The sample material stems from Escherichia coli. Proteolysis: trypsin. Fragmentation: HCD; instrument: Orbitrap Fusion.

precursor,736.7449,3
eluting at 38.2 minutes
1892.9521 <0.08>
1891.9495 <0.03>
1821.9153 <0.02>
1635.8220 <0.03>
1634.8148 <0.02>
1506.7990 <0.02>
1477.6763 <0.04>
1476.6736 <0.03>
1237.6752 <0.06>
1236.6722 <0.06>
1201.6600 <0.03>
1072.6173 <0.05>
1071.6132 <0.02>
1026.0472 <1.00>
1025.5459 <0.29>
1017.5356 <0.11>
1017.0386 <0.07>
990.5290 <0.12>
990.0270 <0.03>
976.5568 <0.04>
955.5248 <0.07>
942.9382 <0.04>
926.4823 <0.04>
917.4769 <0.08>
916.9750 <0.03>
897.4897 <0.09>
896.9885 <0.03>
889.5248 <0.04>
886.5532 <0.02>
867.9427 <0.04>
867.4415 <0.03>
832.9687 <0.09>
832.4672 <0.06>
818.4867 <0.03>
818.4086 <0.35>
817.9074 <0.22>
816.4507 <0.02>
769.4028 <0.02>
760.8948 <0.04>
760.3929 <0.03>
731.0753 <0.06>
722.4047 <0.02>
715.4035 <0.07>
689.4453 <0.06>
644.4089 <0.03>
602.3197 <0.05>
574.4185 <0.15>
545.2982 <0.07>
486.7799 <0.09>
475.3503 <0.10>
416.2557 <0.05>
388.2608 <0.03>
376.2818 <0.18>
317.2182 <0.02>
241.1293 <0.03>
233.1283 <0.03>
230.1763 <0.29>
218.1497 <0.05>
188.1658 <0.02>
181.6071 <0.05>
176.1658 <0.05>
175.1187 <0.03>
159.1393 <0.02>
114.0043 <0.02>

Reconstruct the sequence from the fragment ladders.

A neutral mass of 2207.213 Da follows from the precursor at m/z 736.7449 with charge 3+.

y ladder, starting at 19.018 for water plus a proton, read from the C-terminus:
y1 376.2818: +357.2640 = K(+229.16)
y2 475.3503: +99.0685 = V
y3 574.4185: +99.0682 = V
y4 689.4453: +115.0268 = D
y5 818.4867: +129.0414 = E
y6 889.5248: +71.0381 = A
y7 976.5568: +87.0320 = S
y9 1236.6722: +260.1154 = a gap that could be L/I + M(+15.99), or P + Y
MH+ exceeds the last y ion by 971.55, corresponding to residues not identified by this step

The b series goes from the N-terminus, and its starting value is a proton (1.007):
b1 416.2557: +415.2484 = W with the terminal +229.16
b2 545.2982: +129.0425 = E
b3 602.3197: +57.0215 = G
b4 715.4035: +113.0838 = L/I
b5 816.4507: +101.0472 = T
b ion 1634.8148: +818.3641 = residues not identified by this step
Taking water and the last b ion from MH+ leaves 555.39 = residues not identified by this step

From b 816.4507, y 1236.6722 and the neutral mass: 156.10 = R

That gives (tmt)-WEGLTR<gap 260.1154>SAEDVVK(tmt); these steps do not settle the rest. Any L could be I.

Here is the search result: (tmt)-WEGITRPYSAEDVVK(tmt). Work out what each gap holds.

PY weighs 260.116, for the gap of 260.1154.
The whole peptide comes to 2207.199 Da, against 2207.213 measured.

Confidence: 99%
Marked peaks: 376.2818 y1, 388.2608 a1, 416.2557 b1, 475.3503 y2, 486.7799 b6++, 545.2982 b2, 574.4185 y3, 602.3197 b3, 689.4453 y4, 715.4035 b4, 731.0753 precursor-NH3+++, 760.3929 b11++, 760.8948 b11++ isotope, 816.4507 b5, 817.9074 b12++, 818.4086 b12++ isotope, 818.4867 y5, 832.4672 y13++, 832.9687 y13++ isotope, 867.4415 b13++, 867.9427 b13++ isotope, 889.5248 y6, 896.9885 y14++, 916.9750 b14++, 955.5248 b6-NH3, 976.5568 y7, 1236.6722 y9, 1237.6752 y9 isotope, 1634.8148 b12, 1635.8220 b12 isotope